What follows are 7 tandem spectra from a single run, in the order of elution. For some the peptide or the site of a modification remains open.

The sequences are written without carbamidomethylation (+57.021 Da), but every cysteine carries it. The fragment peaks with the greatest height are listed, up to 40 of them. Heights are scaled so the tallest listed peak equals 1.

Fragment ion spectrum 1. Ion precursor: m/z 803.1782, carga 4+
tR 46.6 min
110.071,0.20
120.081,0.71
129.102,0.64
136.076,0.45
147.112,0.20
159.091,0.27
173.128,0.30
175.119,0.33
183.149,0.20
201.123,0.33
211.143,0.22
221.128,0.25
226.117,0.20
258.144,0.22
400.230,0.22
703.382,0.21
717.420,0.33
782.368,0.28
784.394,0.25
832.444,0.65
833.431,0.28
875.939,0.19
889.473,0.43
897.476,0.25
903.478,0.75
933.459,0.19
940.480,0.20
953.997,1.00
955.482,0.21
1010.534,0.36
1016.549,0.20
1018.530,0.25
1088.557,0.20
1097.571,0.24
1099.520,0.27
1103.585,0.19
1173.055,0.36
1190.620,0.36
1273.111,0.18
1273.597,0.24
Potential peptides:
1) GVLETHFLKCPKPAAQEISSLADSLQLEK - 0.90
PTMs: only the fixed ones
Observed mass: 3208.684 Da
Annotated peaks:
110.071,0.20 "H immonium"
120.081,0.71 "F immonium"
129.102,0.64 "a2"
136.076,0.45 "n/a"
147.112,0.20 "y1"
159.091,0.27 "n/a"
173.128,0.30 "internal-IS-CO"
175.119,0.33 "n/a"
183.149,0.20 "n/a"
201.123,0.33 "internal-IS"
211.143,0.22 "n/a"
221.128,0.25 "n/a"
226.117,0.20 "n/a"
258.144,0.22 "y2-H2O"
400.230,0.22 "n/a"
703.382,0.21 "n/a"
717.420,0.33 "y6"
782.368,0.28 "n/a"
784.394,0.25 "b7"
832.444,0.65 "y7"
833.431,0.28 "n/a"
875.939,0.19 "n/a"
889.473,0.43 "b16++"
897.476,0.25 "b8"
903.478,0.75 "y8"
933.459,0.19 "n/a"
940.480,0.20 "n/a"
953.997,1.00 "b17++"
955.482,0.21 "n/a"
1010.534,0.36 "b18++"
1016.549,0.20 "y9"
1018.530,0.25 "y27+++"
1088.557,0.20 "b20-H2O++"
1097.571,0.24 "b20++"
1099.520,0.27 "n/a"
1103.585,0.19 "y10"
1173.055,0.36 "n/a"
1190.620,0.36 "y11"
1273.111,0.18 "n/a"
1273.597,0.24 "n/a"

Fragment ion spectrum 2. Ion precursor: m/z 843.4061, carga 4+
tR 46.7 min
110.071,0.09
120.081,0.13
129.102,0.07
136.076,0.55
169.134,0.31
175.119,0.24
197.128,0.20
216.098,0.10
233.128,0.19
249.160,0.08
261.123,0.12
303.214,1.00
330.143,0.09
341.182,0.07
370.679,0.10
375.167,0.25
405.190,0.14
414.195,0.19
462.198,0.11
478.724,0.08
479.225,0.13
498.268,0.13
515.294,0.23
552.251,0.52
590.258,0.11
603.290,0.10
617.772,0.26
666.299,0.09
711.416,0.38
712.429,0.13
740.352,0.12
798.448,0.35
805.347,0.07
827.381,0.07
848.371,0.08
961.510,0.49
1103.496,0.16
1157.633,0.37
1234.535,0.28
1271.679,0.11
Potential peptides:
1) PPFFNHSFEMPYNSQYLNPVYSPVPDKR - 0.99
PTMs: none
Observed mass: 3369.595 Da
Annotated peaks:
110.071,0.09 "H immonium"
120.081,0.13 "F immonium"
129.102,0.07 "n/a"
136.076,0.55 "Y immonium"
169.134,0.31 "internal-PV-CO"
175.119,0.24 "y1"
197.128,0.20 "internal-PV"
216.098,0.10 "internal-SQ"
233.128,0.19 "internal-PY-CO"
249.160,0.08 "n/a"
261.123,0.12 "internal-PY"
303.214,1.00 "y2"
330.143,0.09 "internal-NSQ"
341.182,0.07 "internal-PDK"
370.679,0.10 "b6++"
375.167,0.25 "internal-PYN"
405.190,0.14 "b7-H2O++"
414.195,0.19 "b7++"
462.198,0.11 "internal-PYNS"
478.724,0.08 "b8-H2O++"
479.225,0.13 "n/a"
498.268,0.13 "y4-NH3"
515.294,0.23 "y4"
552.251,0.52 "b9++"
590.258,0.11 "internal-PYNSQ"
603.290,0.10 "b5"
617.772,0.26 "b10++"
666.299,0.09 "b11++"
711.416,0.38 "y6"
712.429,0.13 "n/a"
740.352,0.12 "b6"
798.448,0.35 "y7"
805.347,0.07 "n/a"
827.381,0.07 "b7"
848.371,0.08 "b14++"
961.510,0.49 "y8"
1103.496,0.16 "b9"
1157.633,0.37 "y10"
1234.535,0.28 "b10"
1271.679,0.11 "y11"

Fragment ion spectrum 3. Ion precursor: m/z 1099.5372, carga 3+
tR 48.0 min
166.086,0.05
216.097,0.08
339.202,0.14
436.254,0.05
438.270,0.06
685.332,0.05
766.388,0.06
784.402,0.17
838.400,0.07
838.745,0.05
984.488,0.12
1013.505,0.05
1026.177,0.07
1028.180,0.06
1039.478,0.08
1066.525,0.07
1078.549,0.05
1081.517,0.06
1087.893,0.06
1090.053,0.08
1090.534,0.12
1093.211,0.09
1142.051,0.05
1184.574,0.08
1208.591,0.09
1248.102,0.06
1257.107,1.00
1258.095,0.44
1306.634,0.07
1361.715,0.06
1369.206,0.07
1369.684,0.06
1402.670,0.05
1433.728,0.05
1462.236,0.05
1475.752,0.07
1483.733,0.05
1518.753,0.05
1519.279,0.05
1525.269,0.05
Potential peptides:
1) SQMPLQVPPQIPCQDIFSVSRPESPESDK - 0.60
Observed mass: 3295.590 Da
Annotated peaks:
166.086,0.05 "y3-H2O++"
216.097,0.08 "b2"
339.202,0.14 "internal-PLQ"
436.254,0.05 "internal-PPQI"
438.270,0.06 "internal-PLQV"
685.332,0.05 "b6"
766.388,0.06 "b7-H2O"
784.402,0.17 "b7"
838.400,0.07 "y15-NH3++"
838.745,0.05 "n/a"
984.488,0.12 "n/a"
1013.505,0.05 "n/a"
1026.177,0.07 "n/a"
1028.180,0.06 "n/a"
1039.478,0.08 "y18++"
1066.525,0.07 "n/a"
1078.549,0.05 "n/a"
1081.517,0.06 "n/a"
1087.893,0.06 "n/a"
1090.053,0.08 "n/a"
1090.534,0.12 "n/a"
1093.211,0.09 "n/a"
1142.051,0.05 "n/a"
1184.574,0.08 "n/a"
1208.591,0.09 "y21++"
1248.102,0.06 "y22-H2O++"
1257.107,1.00 "y22++"
1258.095,0.44 "n/a"
1306.634,0.07 "y23++"
1361.715,0.06 "n/a"
1369.206,0.07 "n/a"
1369.684,0.06 "n/a"
1402.670,0.05 "n/a"
1433.728,0.05 "n/a"
1462.236,0.05 "n/a"
1475.752,0.07 "y26++"
1483.733,0.05 "n/a"
1518.753,0.05 "n/a"
1519.279,0.05 "n/a"
1525.269,0.05 "n/a"

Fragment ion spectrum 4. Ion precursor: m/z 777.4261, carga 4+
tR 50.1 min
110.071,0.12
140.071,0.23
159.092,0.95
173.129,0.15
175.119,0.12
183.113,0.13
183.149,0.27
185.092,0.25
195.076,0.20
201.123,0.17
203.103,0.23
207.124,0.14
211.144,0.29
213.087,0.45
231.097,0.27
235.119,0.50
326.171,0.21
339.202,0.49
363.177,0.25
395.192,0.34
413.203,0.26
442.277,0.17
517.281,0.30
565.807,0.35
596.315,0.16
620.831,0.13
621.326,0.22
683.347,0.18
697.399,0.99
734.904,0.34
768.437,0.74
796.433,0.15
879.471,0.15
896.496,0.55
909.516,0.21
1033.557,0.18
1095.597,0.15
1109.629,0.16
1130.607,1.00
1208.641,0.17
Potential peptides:
1) ETLSLSPVRQDLLWPLQPHQAPASPLGR - 0.90
PTMs: none
Observed mass: 3105.675 Da
Annotated peaks:
110.071,0.12 "H immonium"
140.071,0.23 "n/a"
159.092,0.95 "W immonium"
173.129,0.15 "internal-LS-CO"
175.119,0.12 "y1"
183.113,0.13 "internal-LS-H2O"
183.149,0.27 "internal-PL-CO"
185.092,0.25 "internal-SP"
195.076,0.20 "n/a"
201.123,0.17 "internal-LS"
203.103,0.23 "a2"
207.124,0.14 "internal-PH-CO"
211.144,0.29 "internal-PL"
213.087,0.45 "b2-H2O"
231.097,0.27 "b2"
235.119,0.50 "internal-PH"
326.171,0.21 "b3-H2O"
339.202,0.49 "internal-PLQ"
363.177,0.25 "internal-QPH"
395.192,0.34 "n/a"
413.203,0.26 "b4-H2O"
442.277,0.17 "y4"
517.281,0.30 "y10++"
565.807,0.35 "y11++"
596.315,0.16 "internal-PVRQD"
620.831,0.13 "y12-H2O++"
621.326,0.22 "y12-NH3++"
683.347,0.18 "n/a"
697.399,0.99 "y7"
734.904,0.34 "y14++"
768.437,0.74 "y8"
796.433,0.15 "n/a"
879.471,0.15 "y9-NH3"
896.496,0.55 "y9"
909.516,0.21 "n/a"
1033.557,0.18 "y10"
1095.597,0.15 "n/a"
1109.629,0.16 "n/a"
1130.607,1.00 "y11"
1208.641,0.17 "n/a"

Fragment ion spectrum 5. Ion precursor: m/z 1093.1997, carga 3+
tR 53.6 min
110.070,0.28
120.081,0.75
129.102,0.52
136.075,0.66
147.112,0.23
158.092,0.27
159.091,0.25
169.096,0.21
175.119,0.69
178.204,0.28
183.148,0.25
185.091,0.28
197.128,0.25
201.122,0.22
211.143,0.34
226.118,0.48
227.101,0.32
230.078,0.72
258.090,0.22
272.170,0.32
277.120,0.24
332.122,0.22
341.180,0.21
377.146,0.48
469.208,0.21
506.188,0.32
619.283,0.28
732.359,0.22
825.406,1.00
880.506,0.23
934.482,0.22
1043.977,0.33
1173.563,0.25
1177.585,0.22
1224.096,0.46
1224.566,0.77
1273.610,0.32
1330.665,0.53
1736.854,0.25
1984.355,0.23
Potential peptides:
1) DNFEILVTFIYTGDSTGTSHQSRSSYVPR - 0.90
PTMs: none
Observed mass: 3276.577 Da
Annotated peaks:
110.070,0.28 "H immonium"
120.081,0.75 "F immonium"
129.102,0.52 "n/a"
136.075,0.66 "Y immonium"
147.112,0.23 "n/a"
158.092,0.27 "y1-NH3"
159.091,0.25 "n/a"
169.096,0.21 "n/a"
175.119,0.69 "y1"
178.204,0.28 "n/a"
183.148,0.25 "n/a"
185.091,0.28 "n/a"
197.128,0.25 "internal-VP"
201.122,0.22 "internal-VT"
211.143,0.34 "n/a"
226.118,0.48 "n/a"
227.101,0.32 "n/a"
230.078,0.72 "b2"
258.090,0.22 "n/a"
272.170,0.32 "y2"
277.120,0.24 "internal-FE"
332.122,0.22 "n/a"
341.180,0.21 "n/a"
377.146,0.48 "b3"
469.208,0.21 "n/a"
506.188,0.32 "b4"
619.283,0.28 "b5"
732.359,0.22 "b6"
825.406,1.00 "y15++"
880.506,0.23 "n/a"
934.482,0.22 "y8-NH3"
1043.977,0.33 "n/a"
1173.563,0.25 "y21++"
1177.585,0.22 "n/a"
1224.096,0.46 "y22++"
1224.566,0.77 "n/a"
1273.610,0.32 "y23++"
1330.665,0.53 "n/a"
1736.854,0.25 "n/a"
1984.355,0.23 "n/a"

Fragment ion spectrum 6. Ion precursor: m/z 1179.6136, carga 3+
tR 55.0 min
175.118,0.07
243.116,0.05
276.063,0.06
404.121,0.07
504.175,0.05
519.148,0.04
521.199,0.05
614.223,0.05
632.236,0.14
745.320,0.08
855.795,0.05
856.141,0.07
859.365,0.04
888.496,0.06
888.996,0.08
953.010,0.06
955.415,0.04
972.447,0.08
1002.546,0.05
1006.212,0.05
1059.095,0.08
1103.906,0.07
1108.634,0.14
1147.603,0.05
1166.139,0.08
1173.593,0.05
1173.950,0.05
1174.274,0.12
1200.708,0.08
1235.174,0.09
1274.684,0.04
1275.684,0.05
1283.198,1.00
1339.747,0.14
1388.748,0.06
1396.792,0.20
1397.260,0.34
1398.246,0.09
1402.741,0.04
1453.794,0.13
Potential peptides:
1) LDCDQINLPHDVLVEYQQRPQLLISNFIR - 0.90
PTMs: only the fixed ones
Observed mass: 3535.819 Da
Annotated peaks:
175.118,0.07 "y1"
243.116,0.05 "n/a"
276.063,0.06 "internal-DC"
404.121,0.07 "internal-CDQ"
504.175,0.05 "b4"
519.148,0.04 "internal-DCDQ"
521.199,0.05 "n/a"
614.223,0.05 "b5-H2O"
632.236,0.14 "b5"
745.320,0.08 "b6"
855.795,0.05 "n/a"
856.141,0.07 "n/a"
859.365,0.04 "b7"
888.496,0.06 "y14++"
888.996,0.08 "y14++ isotope"
953.010,0.06 "y15++"
955.415,0.04 "b8-NH3"
972.447,0.08 "b8"
1002.546,0.05 "y16++"
1006.212,0.05 "n/a"
1059.095,0.08 "y17++"
1103.906,0.07 "n/a"
1108.634,0.14 "y18++"
1147.603,0.05 "n/a"
1166.139,0.08 "y19++"
1173.593,0.05 "p-H2O+++"
1173.950,0.05 "p-NH3+++"
1174.274,0.12 "p-NH3+++ isotope"
1200.708,0.08 "y10"
1235.174,0.09 "n/a"
1274.684,0.04 "y21-NH3++"
1275.684,0.05 "n/a"
1283.198,1.00 "y21++"
1339.747,0.14 "y22++"
1388.748,0.06 "n/a"
1396.792,0.20 "n/a"
1397.260,0.34 "n/a"
1398.246,0.09 "n/a"
1402.741,0.04 "n/a"
1453.794,0.13 "n/a"

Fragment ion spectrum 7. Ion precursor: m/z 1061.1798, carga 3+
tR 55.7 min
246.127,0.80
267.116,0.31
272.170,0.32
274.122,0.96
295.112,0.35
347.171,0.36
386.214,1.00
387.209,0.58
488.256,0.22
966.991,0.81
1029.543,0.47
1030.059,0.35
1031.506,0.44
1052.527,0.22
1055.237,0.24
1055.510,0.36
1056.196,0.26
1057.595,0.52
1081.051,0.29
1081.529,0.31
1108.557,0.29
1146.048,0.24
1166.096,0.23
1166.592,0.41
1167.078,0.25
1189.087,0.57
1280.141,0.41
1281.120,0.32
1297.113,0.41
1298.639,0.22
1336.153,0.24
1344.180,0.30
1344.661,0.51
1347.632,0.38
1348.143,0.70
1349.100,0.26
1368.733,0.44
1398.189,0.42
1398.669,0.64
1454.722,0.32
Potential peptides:
1) CILTTSESEVEPAACLALEMKYALDPNR - 0.90
PTMs: only the fixed ones
Observed mass: 3180.518 Da
Annotated peaks:
246.127,0.80 "a2"
267.116,0.31 "n/a"
272.170,0.32 "n/a"
274.122,0.96 "b2"
295.112,0.35 "n/a"
347.171,0.36 "n/a"
386.214,1.00 "y3"
387.209,0.58 "b3"
488.256,0.22 "b4"
966.991,0.81 "y17++"
1029.543,0.47 "n/a"
1030.059,0.35 "n/a"
1031.506,0.44 "y18++"
1052.527,0.22 "n/a"
1055.237,0.24 "n/a"
1055.510,0.36 "p-NH3+++"
1056.196,0.26 "n/a"
1057.595,0.52 "n/a"
1081.051,0.29 "y19++"
1081.529,0.31 "n/a"
1108.557,0.29 "n/a"
1146.048,0.24 "n/a"
1166.096,0.23 "n/a"
1166.592,0.41 "n/a"
1167.078,0.25 "n/a"
1189.087,0.57 "y21++"
1280.141,0.41 "n/a"
1281.120,0.32 "n/a"
1297.113,0.41 "y23++"
1298.639,0.22 "n/a"
1336.153,0.24 "n/a"
1344.180,0.30 "n/a"
1344.661,0.51 "n/a"
1347.632,0.38 "y24++"
1348.143,0.70 "y24++ isotope"
1349.100,0.26 "n/a"
1368.733,0.44 "n/a"
1398.189,0.42 "y25++"
1398.669,0.64 "b25++"
1454.722,0.32 "y26++"

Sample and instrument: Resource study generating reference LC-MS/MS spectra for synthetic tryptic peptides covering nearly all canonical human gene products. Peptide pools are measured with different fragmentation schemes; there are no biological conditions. The sample: run type: standard. Fragmentation mode: HCD. These are synthetic peptides, not a digest.